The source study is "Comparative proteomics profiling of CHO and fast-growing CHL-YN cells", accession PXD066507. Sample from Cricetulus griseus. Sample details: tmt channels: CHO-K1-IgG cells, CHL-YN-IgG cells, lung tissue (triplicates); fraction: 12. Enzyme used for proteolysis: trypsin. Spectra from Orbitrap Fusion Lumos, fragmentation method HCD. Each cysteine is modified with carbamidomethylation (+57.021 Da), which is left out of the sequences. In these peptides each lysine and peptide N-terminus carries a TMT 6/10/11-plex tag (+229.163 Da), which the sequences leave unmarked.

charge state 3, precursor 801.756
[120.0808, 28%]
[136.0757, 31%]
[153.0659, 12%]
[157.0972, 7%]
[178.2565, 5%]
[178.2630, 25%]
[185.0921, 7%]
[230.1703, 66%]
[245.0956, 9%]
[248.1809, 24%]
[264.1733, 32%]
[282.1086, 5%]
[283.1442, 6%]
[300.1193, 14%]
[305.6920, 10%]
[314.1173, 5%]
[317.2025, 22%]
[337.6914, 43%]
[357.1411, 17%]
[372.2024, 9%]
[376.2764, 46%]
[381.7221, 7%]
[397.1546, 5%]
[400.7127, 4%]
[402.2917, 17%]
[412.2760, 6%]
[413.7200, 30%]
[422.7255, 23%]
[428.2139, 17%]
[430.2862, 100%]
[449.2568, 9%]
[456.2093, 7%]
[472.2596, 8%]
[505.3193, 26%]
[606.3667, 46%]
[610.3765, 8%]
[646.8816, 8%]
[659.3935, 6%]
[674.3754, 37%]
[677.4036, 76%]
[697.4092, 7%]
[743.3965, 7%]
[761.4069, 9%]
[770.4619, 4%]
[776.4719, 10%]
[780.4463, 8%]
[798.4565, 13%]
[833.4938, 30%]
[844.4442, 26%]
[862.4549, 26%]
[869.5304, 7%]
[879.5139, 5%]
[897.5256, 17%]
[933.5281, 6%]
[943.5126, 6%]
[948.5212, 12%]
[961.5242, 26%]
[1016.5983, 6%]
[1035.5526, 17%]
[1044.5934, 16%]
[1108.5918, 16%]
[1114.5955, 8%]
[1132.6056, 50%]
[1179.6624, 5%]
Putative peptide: SIPM(+15.99)STVFYPSDGVATEK
Match probability: 99%
Mods: oxidation on M4; Monoisotopic mass: 2402.2445 Da; Bonds covered: 16 of 17; Taxon: Cricetulus griseus
Fragment ions:
430.2862	b2
677.4036	y4
230.1703	cleaved tag
1132.6056	y9
606.3667	y3
376.2764	y1
674.3754	b4
136.0757	imm(Y)
833.4938	y6
120.0808	imm(F)
961.5242	b7
505.3193	y2
862.4549	b6
844.4442	b6-H2O
317.2025	b1
357.1411	PSDG internal
402.2917	a2
897.5256	b7-CH4SO
1035.5526	y8
1044.5934	b8-CH4SO
1108.5918	b8
300.1193	PSD internal
798.4565	b6-CH4SO
948.5212	y7
776.4719	y5
245.0956	PM(+15.99) internal
761.4069	b5
1114.5955	y9-H2O
610.3765	b4-CH4SO
185.0921	PS internal
743.3965	b5-H2O
157.0972	GV internal
456.2093	PSDGV internal
697.4092	b5-CH4SO
659.3935	y4-H2O
933.5281	a7
943.5126	b7-H2O
412.2760	b2-H2O
282.1086	PSD-H2O internal